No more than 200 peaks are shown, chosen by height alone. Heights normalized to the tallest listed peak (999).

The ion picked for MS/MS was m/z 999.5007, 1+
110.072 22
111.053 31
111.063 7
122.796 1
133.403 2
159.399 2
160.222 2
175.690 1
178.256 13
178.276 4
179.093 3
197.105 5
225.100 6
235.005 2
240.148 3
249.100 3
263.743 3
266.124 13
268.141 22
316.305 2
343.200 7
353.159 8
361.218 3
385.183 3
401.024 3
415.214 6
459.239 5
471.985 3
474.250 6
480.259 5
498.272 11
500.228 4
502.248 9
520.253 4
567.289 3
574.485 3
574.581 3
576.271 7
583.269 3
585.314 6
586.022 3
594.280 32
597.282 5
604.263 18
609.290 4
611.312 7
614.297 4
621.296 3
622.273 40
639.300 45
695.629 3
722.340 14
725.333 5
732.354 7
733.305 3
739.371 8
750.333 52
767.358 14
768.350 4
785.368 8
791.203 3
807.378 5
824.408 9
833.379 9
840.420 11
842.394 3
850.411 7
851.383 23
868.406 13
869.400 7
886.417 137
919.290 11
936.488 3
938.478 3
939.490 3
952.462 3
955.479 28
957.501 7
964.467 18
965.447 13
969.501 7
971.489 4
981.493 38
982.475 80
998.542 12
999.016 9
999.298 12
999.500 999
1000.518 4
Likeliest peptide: (pyro)-QRFSHQTL
Probability correct: 0.99
Other possibilities: none found
Molecular formula: C44H66N14O13
Theoretical neutral mass: 998.4934 Da
Mass error: +0.0 ppm
Share of listed intensity explained: 72%
Cleavages seen: 6 of 7
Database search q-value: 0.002
Protein: Mediator of RNA polymerase II transcription subunit 12 (MED12, Q93074)
Location: 2014-2021
Measured neutral mass: 998.493 Da
Residues whose order the peaks leave open: Q1-R2
Fragment assignments:
imm. H: 110.072
internal SH-CO: 197.105
internal SH: 225.100
a2: 240.148
internal HQ: 266.124
b2: 268.141
y3-H2O: 343.200
internal SHQ: 353.159
b3: 415.214
a4: 474.250
y4-H2O: 480.259
y4: 498.272
internal FSHQ: 500.228
b4: 502.248
y5-H2O: 567.289
b5-H2O: 621.296
b5-NH3: 622.273
b5: 639.300
y6: 732.354
b6-NH3: 750.333
b6: 767.358
b7-H2O: 850.411
b7-NH3: 851.383
b7: 868.406
precursor-H2O: 981.493
precursor-NH3: 982.475
precursor: 999.500

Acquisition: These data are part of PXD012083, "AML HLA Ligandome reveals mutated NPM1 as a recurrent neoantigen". This one is from Homo sapiens. Conditions of this sample: clinical group: acute myeloid leukemia; extract: HLA-bound peptides (immunoprecipitation). Undigested sample; no protease applied. How were the ions fragmented? By HCD.